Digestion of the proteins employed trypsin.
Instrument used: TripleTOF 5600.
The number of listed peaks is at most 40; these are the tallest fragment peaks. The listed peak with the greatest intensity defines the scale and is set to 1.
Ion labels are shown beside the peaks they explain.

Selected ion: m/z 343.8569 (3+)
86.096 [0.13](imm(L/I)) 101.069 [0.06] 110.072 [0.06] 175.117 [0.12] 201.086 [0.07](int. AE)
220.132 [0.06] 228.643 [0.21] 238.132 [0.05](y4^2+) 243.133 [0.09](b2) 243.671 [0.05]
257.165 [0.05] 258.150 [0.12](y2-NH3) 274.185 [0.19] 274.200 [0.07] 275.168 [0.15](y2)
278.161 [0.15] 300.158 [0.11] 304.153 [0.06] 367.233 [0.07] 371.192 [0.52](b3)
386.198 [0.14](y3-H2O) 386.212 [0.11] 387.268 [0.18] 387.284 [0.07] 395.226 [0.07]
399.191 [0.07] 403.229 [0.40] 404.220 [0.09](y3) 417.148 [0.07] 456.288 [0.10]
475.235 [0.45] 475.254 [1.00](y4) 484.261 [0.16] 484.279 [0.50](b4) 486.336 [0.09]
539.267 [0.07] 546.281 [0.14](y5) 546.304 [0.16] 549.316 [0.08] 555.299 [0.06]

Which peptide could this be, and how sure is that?
* LEQIAAEQK 99%

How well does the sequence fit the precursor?
-1.3 ppm, based on a calculated m/z of 343.8574.

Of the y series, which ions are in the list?
y2, y3, y4 and y5.

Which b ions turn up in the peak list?
b2, b3 and b4.

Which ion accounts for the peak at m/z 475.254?
The peak at m/z 475.254 is assigned to y4, which represents the last 4 residues (AEQK), charge 1+.